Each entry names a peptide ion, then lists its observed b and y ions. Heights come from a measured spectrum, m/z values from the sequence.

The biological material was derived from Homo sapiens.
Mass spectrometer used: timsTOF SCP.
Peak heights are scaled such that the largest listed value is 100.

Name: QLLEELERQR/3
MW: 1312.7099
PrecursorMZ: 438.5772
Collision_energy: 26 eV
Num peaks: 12
230.143 16 y3++
303.178 23 y2
415.728 23 y6++
459.279 20 y3
480.249 100 y7++
484.277 8 b4
536.791 79 y8++
570.306 17 b9++
588.321 7 y4
593.333 43 y9++
701.405 13 y5
959.490 4 y7

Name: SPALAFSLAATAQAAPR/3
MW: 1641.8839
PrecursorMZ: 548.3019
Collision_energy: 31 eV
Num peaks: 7
272.172 62 y2
343.209 34 y3
414.246 100 y4
714.389 58 y7
785.426 26 y8
856.464 30 y9
858.472 43 b9

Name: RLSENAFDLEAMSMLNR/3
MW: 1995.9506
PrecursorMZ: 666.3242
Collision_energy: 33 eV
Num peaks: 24
289.162 36 y2
336.177 64 b6++
376.183 62 y6++
402.246 79 y3
409.711 84 b7++
467.225 57 b8++
486.267 69 b4
523.767 43 b9++
533.286 66 y4
588.288 100 b10++
600.310 43 b5
620.318 76 y5
671.347 59 b6
689.327 46 b12++
732.843 80 b13++
751.359 49 y6
818.416 59 b7
822.396 73 y7
933.442 39 b8
951.439 36 y8
1046.526 21 b9
1175.569 42 b10
1179.550 22 y10
1246.606 41 b11

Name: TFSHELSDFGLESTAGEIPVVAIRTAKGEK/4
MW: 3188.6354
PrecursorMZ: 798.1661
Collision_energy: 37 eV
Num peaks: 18
461.272 32 y4
473.214 44 b4
561.249 20 b10++
602.257 33 b5
617.791 32 b11++
634.888 9 y12++
682.312 59 b12++
691.430 34 y13++
715.341 26 b6
784.462 100 y15++
819.981 59 y16++
870.504 35 y17++
914.020 45 y18++
917.400 13 b8
1064.468 22 b9
1121.490 29 b10
1381.853 19 y13
1567.917 4 y15

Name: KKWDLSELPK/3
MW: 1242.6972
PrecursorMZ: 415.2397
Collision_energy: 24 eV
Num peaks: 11
244.166 49 y2
357.250 84 y3
486.292 77 y4
549.303 100 b9++
558.303 31 b4
558.308 43 y9++
573.324 47 y5
671.388 29 b5
686.408 43 y6
801.435 44 y7
887.462 24 b7

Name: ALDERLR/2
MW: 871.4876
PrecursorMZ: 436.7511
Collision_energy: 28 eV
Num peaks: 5
288.203 93 y2
444.304 89 y3
573.347 30 y4
585.299 100 b5
688.374 98 y5

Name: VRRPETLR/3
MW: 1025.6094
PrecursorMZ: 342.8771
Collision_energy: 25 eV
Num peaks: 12
255.169 51 b4++
256.177 53 b2
288.203 69 y2
319.690 58 b5++
370.214 82 b6++
386.227 47 y6++
389.251 62 y3
412.278 41 b3
426.756 100 b7++
518.293 37 y4
615.346 100 y5
638.373 38 b5

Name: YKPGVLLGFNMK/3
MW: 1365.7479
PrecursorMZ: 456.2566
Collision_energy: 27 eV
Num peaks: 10
270.136 34 y4++
386.242 28 b7++
392.196 65 y3
446.240 34 b4
538.302 43 y10++
539.265 21 y4
545.308 21 b5
596.286 100 y5
658.392 68 b6
709.370 23 y6

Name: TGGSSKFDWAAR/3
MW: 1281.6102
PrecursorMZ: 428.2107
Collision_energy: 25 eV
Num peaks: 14
246.156 73 y2
317.193 100 y3
383.188 22 y6++
390.162 29 b5
447.235 91 y7++
490.751 36 y8++
503.272 76 y4
534.267 45 y9++
562.778 64 y10++
591.289 73 y11++
618.299 84 y5
765.368 46 y6
893.463 40 y7
980.495 22 y8

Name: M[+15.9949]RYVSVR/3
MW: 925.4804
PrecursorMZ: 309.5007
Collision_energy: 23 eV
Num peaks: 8
274.187 29 y2
304.144 6 b2
361.219 100 y3
390.230 84 y6++
460.288 50 y4
467.207 39 b3
623.351 25 y5
779.452 27 y6

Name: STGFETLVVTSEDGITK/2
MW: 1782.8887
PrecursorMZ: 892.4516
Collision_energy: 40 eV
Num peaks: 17
248.160 66 y2
393.177 37 b4
418.266 24 y4
522.219 53 b5
533.293 47 y5
623.267 46 b6
662.336 45 y6
736.351 38 b7
749.368 59 y7
835.420 64 b8
850.415 44 y8
934.488 37 b9
949.484 100 y9
1048.552 60 y10
1161.636 45 y11
1262.684 25 y12
1391.726 29 y13

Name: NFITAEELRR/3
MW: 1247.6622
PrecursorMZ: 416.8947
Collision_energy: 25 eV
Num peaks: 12
262.119 11 b2
287.177 28 y4++
375.203 17 b3
387.217 38 y6++
437.741 100 y7++
444.304 16 y3
494.283 67 y8++
567.817 20 y9++
573.347 15 y4
702.389 14 y5
773.426 12 y6
874.474 14 y7

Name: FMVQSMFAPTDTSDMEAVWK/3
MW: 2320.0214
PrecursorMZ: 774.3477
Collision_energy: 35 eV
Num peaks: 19
279.116 89 b2
378.185 93 b3
432.261 71 y3
439.707 25 y7++
503.298 79 y4
506.243 23 b4
533.747 100 y9++
593.275 53 b5
632.340 59 y5
690.311 77 y12++
724.316 75 b6
725.830 97 y13++
763.381 37 y6
799.364 72 y14++
871.384 60 b7
878.408 48 y7
942.421 92 b8
965.440 51 y8
1066.487 47 y9